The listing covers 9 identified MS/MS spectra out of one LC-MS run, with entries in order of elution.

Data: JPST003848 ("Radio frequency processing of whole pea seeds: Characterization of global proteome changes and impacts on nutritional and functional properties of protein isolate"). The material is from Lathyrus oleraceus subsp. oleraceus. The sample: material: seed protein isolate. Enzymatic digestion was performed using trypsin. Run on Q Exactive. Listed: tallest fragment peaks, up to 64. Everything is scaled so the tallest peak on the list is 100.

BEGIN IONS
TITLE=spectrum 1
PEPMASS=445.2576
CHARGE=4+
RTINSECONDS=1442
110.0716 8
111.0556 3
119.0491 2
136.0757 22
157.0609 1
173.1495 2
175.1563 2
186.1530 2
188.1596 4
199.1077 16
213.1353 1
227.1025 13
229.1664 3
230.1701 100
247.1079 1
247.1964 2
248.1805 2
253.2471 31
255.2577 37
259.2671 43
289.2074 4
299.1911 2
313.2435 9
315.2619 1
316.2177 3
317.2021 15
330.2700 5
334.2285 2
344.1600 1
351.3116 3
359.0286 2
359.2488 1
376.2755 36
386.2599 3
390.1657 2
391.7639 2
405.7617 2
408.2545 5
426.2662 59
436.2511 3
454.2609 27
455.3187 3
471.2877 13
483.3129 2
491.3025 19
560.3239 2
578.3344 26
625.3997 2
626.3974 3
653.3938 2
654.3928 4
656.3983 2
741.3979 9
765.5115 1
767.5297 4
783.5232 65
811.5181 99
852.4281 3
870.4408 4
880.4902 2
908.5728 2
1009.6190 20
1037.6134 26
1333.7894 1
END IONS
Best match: (tmt)-SHK(tmt)PEYSN(deam)K(tmt), firm
Molecular formula: C71[13C]12H131N16[15N]3O23 | Precursor error: +1.9 ppm | Bonds covered: 8 of 8
Assigned peaks: 110.07 [immonium H] | 136.08 [immonium Y] | 199.11 [internal PE-CO] | 227.10 [internal PE] | 230.17 [tag ion] | 289.21 [a1+] | 317.20 [b1+] | 359.25 [y1-NH3+] | 376.28 [y1+] | 390.17 [internal PEY] | 426.27 [a2+] | 436.25 [b2-H2O+] | 454.26 [b2+] | 455.32 [internal K(tmt)P] | 491.30 [y2+] | 560.32 [y3-H2O+] | 578.33 [y3+] | 741.40 [y4+] | 783.52 [a3+] | 811.52 [b3+] | 852.43 [y5-H2O+] | 870.44 [y5+] | 908.57 [b4+] | 1009.62 [a5+] | 1037.61 [b5+]

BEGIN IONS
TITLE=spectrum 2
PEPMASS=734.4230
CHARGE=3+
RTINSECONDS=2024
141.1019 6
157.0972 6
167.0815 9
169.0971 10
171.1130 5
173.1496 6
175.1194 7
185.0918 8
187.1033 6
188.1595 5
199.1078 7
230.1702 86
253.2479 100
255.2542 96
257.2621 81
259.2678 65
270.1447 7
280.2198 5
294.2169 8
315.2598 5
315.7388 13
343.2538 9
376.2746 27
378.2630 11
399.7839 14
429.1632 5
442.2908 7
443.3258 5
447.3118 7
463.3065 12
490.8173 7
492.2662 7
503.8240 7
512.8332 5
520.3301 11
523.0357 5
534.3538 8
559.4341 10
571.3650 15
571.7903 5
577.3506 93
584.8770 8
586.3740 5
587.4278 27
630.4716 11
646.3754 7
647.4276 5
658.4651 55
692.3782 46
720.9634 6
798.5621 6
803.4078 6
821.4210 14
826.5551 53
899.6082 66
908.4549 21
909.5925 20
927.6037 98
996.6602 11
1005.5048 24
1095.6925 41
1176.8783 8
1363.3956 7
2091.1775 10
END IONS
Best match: (tmt)-K(tmt)APATPATPSEN(deam)GGSK(tmt), good
Molecular formula: C87[13C]12H164N21[15N]3O31 | Precursor error: +7.4 ppm | Bonds covered: 15 of 15
Assigned peaks: 141.10 [internal AP-CO] | 157.10 [internal PS-CO] | 167.08 [internal PS-H2O] | 169.10 [internal AP] | 171.11 [internal TP-CO] | 185.09 [internal PS] | 199.11 [internal TP] | 230.17 [tag ion] | 270.14 [internal PAT] | 294.22 [b1++] | 376.27 [y1+] | 378.26 [b3++] | 429.16 [internal PSEN(deam)] | 463.31 [y2+] | 503.82 [b6-H2O++] | 512.83 [b6++] | 520.33 [y3+] | 559.43 [a1+] | 577.35 [y4+] | 587.43 [b1+] | 630.47 [a2+] | 658.47 [b2+] | 692.38 [y5+] | 798.56 [a4+] | 803.41 [y6-H2O+] | 821.42 [y6+] | 826.56 [b4+] | 899.61 [a5+] | 908.45 [y7+] | 909.59 [b5-H2O+] | 927.60 [b5+] | 1005.50 [y8+] | 1095.69 [b7+]

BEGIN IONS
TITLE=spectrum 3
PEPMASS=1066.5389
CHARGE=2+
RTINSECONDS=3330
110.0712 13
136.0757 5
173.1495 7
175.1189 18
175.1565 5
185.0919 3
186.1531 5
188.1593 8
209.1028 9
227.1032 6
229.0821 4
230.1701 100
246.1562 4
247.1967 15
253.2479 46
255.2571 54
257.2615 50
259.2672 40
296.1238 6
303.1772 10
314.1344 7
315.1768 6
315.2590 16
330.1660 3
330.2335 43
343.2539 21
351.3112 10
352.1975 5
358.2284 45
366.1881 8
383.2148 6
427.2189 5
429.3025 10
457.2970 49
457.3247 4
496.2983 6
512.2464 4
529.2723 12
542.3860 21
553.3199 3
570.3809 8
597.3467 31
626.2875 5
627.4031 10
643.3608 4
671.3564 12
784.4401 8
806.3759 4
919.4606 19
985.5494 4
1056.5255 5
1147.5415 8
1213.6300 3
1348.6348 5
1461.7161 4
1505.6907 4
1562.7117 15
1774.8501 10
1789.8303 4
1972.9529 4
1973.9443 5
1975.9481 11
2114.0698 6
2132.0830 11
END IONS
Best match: [+229.1629]-QPSELYECQLDTIHAR, good
Assigned peaks: 110.07 [immonium H] | 136.08 [immonium Y] | 175.12 [y1+] | 230.17 [tag ion] | 246.16 [y2+] | 296.12 [internal PSE-H2O] | 314.13 [internal PSE] | 330.17 [internal SEL] | 330.23 [a1+] | 352.20 [internal TIH] | 358.23 [b1+] | 366.19 [y3-NH3+] | 383.21 [y3+] | 427.22 [internal PSEL] | 496.30 [y4+] | 597.35 [y5+] | 643.36 [a4+] | 671.36 [b4+] | 784.44 [b5+] | 1056.53 [y9+] | 1348.63 [y11+] | 1461.72 [y12+] | 1774.85 [y15+]

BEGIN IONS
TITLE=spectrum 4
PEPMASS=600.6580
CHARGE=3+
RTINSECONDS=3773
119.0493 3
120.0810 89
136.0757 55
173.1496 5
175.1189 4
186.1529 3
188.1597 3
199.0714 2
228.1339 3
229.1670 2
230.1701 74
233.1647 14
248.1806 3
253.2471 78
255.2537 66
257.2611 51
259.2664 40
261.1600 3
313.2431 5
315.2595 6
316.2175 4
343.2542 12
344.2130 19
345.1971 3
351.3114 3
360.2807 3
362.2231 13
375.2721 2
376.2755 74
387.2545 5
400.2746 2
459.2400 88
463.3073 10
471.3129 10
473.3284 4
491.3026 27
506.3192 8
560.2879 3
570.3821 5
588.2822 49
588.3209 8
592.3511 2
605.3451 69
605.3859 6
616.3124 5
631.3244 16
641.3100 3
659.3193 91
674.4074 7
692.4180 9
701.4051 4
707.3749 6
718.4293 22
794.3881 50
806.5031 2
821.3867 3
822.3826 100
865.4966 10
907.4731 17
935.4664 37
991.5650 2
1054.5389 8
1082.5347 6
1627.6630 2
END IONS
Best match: (tmt)-NN(deam)EAYLFINDK(tmt), good; or (tmt)-N(deam)NEAYLFINDK(tmt), speculative
Too few site-determining ions to place the modification firmly.
Molecular formula: C76[13C]8H128N16[15N]2O25 | Precursor error: +0.8 ppm | Bonds covered: 10 of 10
Assigned peaks (first sequence): 120.08 [immonium F] | 136.08 [immonium Y] | 228.13 [internal IN] | 230.17 [tag ion] | 233.16 [internal LF-CO] | 261.16 [internal LF] | 316.22 [a1+] | 344.21 [b1+] | 376.28 [y1+] | 459.24 [b2+] | 491.30 [y2+] | 560.29 [a3+] | 588.28 [b3+] | 588.32 [y3-NH3+] | 605.35 [y3+] | 631.32 [a4+] | 641.31 [b4-H2O+] | 659.32 [b4+] | 701.41 [y4-NH3+] | 718.43 [y4+] | 794.39 [a5+] | 822.38 [b5+] | 865.50 [y5+] | 907.47 [a6+] | 935.47 [b6+] | 1054.54 [a7+] | 1082.53 [b7+]

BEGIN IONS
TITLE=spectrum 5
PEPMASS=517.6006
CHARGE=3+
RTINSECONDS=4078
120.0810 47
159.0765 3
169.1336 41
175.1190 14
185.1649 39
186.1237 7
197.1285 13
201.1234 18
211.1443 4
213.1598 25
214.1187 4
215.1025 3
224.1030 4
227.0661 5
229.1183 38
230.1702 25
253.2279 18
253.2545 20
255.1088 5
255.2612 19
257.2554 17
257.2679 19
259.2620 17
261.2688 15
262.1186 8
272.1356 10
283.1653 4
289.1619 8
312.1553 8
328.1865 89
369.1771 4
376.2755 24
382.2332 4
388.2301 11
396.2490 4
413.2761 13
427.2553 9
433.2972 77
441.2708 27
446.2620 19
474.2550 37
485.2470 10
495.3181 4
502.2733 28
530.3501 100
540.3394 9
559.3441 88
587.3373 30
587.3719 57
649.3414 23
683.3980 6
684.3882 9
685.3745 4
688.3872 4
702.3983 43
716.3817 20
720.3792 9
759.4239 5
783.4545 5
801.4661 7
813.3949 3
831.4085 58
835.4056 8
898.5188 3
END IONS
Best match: (tmt)-D(-h2o)FLEDAFNVNR, good
Molecular formula: C67[13C]4H104N17[15N]O21 | Precursor error: +4.6 ppm | Bonds covered: 9 of 10
Assigned peaks: 120.08 [immonium F] | 175.12 [y1+] | 230.17 [tag ion] | 272.14 [y2-NH3+] | 289.16 [y2+] | 388.23 [y3+] | 446.26 [a2+] | 474.26 [b2+] | 485.25 [y4-NH3+] | 502.27 [y4+] | 559.34 [a3+] | 587.34 [b3+] | 649.34 [y5+] | 688.39 [a4+] | 716.38 [b4+] | 720.38 [y6+] | 813.39 [b5-H2O+] | 831.41 [b5+] | 835.41 [y7+]

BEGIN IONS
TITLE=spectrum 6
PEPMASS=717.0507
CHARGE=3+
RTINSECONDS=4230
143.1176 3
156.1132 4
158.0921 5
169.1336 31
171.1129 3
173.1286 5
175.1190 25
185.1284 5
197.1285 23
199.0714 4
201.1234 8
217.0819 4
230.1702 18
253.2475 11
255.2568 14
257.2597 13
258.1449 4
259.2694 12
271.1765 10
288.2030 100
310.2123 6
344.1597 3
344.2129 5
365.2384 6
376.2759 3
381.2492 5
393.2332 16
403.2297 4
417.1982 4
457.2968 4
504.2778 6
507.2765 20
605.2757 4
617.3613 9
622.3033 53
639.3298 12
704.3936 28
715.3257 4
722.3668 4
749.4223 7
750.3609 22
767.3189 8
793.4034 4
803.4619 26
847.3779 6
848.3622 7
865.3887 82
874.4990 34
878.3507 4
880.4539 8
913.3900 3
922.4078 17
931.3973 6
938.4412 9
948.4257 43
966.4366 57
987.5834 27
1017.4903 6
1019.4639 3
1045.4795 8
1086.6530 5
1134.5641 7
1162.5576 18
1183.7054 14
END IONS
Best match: (tmt)-YNDQDTPVIAVSLTDIR, firm
Molecular formula: C91[13C]4H154N23[15N]O32 | Precursor error: +1.7 ppm | Bonds covered: 16 of 16
Assigned peaks: 143.12 [internal AV-CO] | 158.09 [y1-NH3+] | 169.13 [internal PV-CO] | 171.11 [internal AV] | 173.13 [internal SL-CO] | 175.12 [y1+] | 185.13 [internal IA] | 197.13 [internal PV] | 199.07 [internal DT-H2O] | 201.12 [internal SL] | 217.08 [internal DT] | 230.17 [tag ion] | 258.14 [internal AVS] | 271.18 [y2-NH3+] | 288.20 [y2+] | 310.21 [internal PVI] | 365.24 [a1+] | 381.25 [internal PVIA] | 393.23 [b1+] | 403.23 [y3+] | 417.20 [internal SLTD] | 504.28 [y4+] | 507.28 [b2+] | 605.28 [b3-NH3+] | 617.36 [y5+] | 622.30 [b3+] | 704.39 [y6+] | 722.37 [a4+] | 750.36 [b4+] | 803.46 [y7+] | 847.38 [b5-H2O+] | 848.36 [b5-NH3+] | 865.39 [b5+] | 874.50 [y8+] | 938.44 [a6+] | 948.43 [b6-H2O+] | 966.44 [b6+] | 987.58 [y9+] | 1045.48 [b7-H2O+] | 1086.65 [y10+] | 1134.56 [a8+] | 1162.56 [b8+] | 1183.71 [y11+]

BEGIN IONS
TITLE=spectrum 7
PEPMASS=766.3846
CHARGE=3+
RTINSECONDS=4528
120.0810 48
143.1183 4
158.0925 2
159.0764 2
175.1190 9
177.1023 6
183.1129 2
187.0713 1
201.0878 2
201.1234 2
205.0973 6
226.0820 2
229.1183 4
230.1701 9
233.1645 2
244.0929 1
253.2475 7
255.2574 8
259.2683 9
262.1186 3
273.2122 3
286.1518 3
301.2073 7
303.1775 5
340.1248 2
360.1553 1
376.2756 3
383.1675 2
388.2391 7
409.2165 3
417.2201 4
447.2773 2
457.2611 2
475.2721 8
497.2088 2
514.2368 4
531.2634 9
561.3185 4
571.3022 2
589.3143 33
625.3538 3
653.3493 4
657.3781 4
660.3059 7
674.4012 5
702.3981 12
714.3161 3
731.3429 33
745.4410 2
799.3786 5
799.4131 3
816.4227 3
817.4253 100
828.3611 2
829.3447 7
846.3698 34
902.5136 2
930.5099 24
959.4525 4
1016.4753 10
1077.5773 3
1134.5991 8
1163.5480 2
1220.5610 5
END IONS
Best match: (tmt)-ASSNLDLFGFGIN(deam)AENNQR, firm
Molecular formula: C96[13C]4H154N27[15N]O34 | Precursor error: +1.4 ppm | Bonds covered: 18 of 18
Assigned peaks: 120.08 [immonium F] | 158.09 [y1-NH3+] | 159.08 [internal N(deam)A-CO] | 175.12 [y1+] | 177.10 [internal FG-CO] | 187.07 [internal N(deam)A] | 201.09 [internal AE] | 201.12 [internal LD-CO] | 205.10 [internal FG] | 226.08 [internal EN-H2O] | 229.12 [internal LD] | 230.17 [tag ion] | 244.09 [internal EN] | 262.12 [internal GFG] | 273.21 [a1+] | 286.15 [y2-NH3+] | 301.21 [b1+] | 303.18 [y2+] | 388.24 [b2+] | 417.22 [y3+] | 447.28 [a3+] | 457.26 [b3-H2O+] | 475.27 [b3+] | 514.24 [y4-NH3+] | 531.26 [y4+] | 561.32 [a4+] | 571.30 [b4-H2O+] | 589.31 [b4+] | 660.31 [y5+] | 674.40 [a5+] | 702.40 [b5+] | 714.32 [y6-NH3+] | 731.34 [y6+] | 799.41 [b6-H2O+] | 817.43 [b6+] | 828.36 [y7-H2O+] | 829.34 [y7-NH3+] | 846.37 [y7+] | 902.51 [a7+] | 930.51 [b7+] | 959.45 [y8+] | 1016.48 [y9+] | 1077.58 [b8+] | 1134.60 [b9+] | 1163.55 [y10+] | 1220.56 [y11+]

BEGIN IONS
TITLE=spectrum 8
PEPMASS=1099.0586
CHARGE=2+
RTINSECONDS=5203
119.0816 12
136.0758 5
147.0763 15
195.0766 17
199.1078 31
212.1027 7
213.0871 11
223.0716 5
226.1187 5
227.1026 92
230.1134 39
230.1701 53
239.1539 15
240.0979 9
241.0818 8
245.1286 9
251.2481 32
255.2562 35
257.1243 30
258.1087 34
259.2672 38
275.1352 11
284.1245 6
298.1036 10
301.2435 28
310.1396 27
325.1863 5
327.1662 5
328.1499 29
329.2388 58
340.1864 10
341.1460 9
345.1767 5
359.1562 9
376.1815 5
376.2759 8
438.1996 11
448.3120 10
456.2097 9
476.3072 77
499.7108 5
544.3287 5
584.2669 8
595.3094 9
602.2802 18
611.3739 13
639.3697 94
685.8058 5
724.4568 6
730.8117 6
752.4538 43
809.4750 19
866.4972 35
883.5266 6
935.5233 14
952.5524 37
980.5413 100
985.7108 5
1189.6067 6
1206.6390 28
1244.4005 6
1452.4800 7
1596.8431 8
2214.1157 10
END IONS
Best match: (tmt)-VFYLGGNPEIEFPETQQ, firm
Molecular formula: C99[13C]4H150N21[15N]O31 | Precursor error: +3.8 ppm | Bonds covered: 12 of 16
Assigned peaks: 136.08 [immonium Y] | 147.08 [y1+] | 199.11 [internal PE-CO] | 212.10 [internal NP] | 227.10 [internal PE] | 230.11 [internal TQ] | 230.17 [tag ion] | 245.13 [internal FP] | 257.12 [y2-H2O+] | 258.11 [y2-NH3+] | 275.14 [y2+] | 301.24 [a1+] | 310.14 [internal PET-H2O] | 328.15 [internal PET] | 329.24 [b1+] | 340.19 [internal PEI] | 341.15 [internal NPE] | 359.16 [y3-NH3+] | 376.18 [y3+] | 448.31 [a2+] | 456.21 [internal PETQ] | 476.31 [b2+] | 584.27 [y5-H2O+] | 602.28 [y5+] | 611.37 [a3+] | 639.37 [b3+] | 724.46 [a4+] | 752.45 [b4+] | 809.48 [b5+] | 866.50 [b6+] | 980.54 [b7+] | 1189.61 [b9-NH3+] | 1206.64 [b9+]

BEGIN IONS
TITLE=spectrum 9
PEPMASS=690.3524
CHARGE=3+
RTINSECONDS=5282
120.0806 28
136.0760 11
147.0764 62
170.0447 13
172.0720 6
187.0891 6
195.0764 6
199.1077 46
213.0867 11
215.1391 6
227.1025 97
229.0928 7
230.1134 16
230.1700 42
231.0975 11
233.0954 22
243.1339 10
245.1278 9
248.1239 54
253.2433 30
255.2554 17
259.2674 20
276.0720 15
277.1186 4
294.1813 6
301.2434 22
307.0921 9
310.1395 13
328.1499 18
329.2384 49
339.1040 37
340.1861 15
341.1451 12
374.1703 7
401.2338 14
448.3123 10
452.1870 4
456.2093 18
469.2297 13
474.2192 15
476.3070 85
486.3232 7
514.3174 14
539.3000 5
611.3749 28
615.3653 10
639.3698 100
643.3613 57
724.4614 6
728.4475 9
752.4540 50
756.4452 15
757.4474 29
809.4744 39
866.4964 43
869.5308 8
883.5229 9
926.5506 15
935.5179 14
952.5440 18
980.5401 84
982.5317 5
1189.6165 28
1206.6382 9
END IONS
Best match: (tmt)-VFYLGGNPEIEFPETQ, firm
Molecular formula: C94[13C]4H142N19[15N]O29 | Precursor error: -0.1 ppm | Bonds covered: 11 of 15
Assigned peaks: 120.08 [immonium F] | 136.08 [immonium Y] | 147.08 [y1+] | 172.07 [internal GN] | 199.11 [internal PE-CO] | 215.14 [internal EI-CO] | 227.10 [internal PE] | 229.09 [internal GGN] | 230.11 [y2-H2O+] | 230.17 [tag ion] | 231.10 [y2-NH3+] | 243.13 [internal EI] | 245.13 [internal FP] | 248.12 [y2+] | 277.12 [internal EF] | 301.24 [a1+] | 310.14 [internal PET-H2O] | 328.15 [internal PET] | 329.24 [b1+] | 340.19 [internal PEI] | 341.15 [internal NPE] | 374.17 [internal EFP] | 448.31 [a2+] | 456.21 [y4-H2O+] | 469.23 [internal PEIE] | 474.22 [y4+] | 476.31 [b2+] | 611.37 [a3+] | 639.37 [b3+] | 724.46 [a4+] | 752.45 [b4+] | 809.47 [b5+] | 866.50 [b6+] | 952.54 [a7+] | 980.54 [b7+] | 1189.62 [b9-NH3+] | 1206.64 [b9+]